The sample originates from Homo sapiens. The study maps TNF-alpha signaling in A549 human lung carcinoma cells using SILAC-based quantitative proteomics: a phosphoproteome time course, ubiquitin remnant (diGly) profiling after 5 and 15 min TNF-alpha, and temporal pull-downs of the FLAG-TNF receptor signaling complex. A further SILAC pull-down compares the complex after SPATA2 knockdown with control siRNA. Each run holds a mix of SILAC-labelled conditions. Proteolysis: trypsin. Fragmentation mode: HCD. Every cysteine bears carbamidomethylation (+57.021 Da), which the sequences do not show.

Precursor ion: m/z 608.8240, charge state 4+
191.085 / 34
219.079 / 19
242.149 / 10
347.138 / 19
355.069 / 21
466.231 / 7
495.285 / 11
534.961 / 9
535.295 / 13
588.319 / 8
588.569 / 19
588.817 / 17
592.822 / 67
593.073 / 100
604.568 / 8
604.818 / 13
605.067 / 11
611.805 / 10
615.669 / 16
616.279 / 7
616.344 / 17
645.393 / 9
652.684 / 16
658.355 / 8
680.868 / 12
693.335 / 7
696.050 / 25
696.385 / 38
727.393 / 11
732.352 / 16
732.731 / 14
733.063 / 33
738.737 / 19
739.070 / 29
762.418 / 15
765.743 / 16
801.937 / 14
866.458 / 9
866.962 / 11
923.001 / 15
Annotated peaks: 645.39 -> y5+; 495.29 -> y8++ +SEK; 616.34 -> y10++ +LE; 680.87 -> y11++ +E; 801.94 -> y13++ +NK; 534.96 -> y13+++; 866.46 -> y14++ +E; 923.00 -> y15++ +L; 615.67 -> y15+++; 658.36 -> y16+++ +Q; 696.05 -> y17+++ +L; 738.74 -> y18+++ +Q; 762.42 -> y19+++ +A; 219.08 -> b2+ +M[Oxidation]A; 347.14 -> b3+ +Q; 191.09 -> a2+; 592.82 -> p-CH4SO++++; 604.57 -> p-NH3++++; 535.30 -> y13+++ M+1; 593.07 -> p-CH4SO++++ M+1; 604.82 -> p-NH3++++ M+1; 605.07 -> p-NH3++++ M+2; 696.39 -> y17+++ M+1; 739.07 -> y18+++ M+1; 866.96 -> y14++ M+1
Shortlist: {"M[Oxidation]AQLQLENKELESEKEQLKK": "99%"}
Error: +1.7 ppm
Matched intensity: 72%
Bonds covered: 11 of 19
Species: Homo sapiens
Observed mass: 2431.267 Da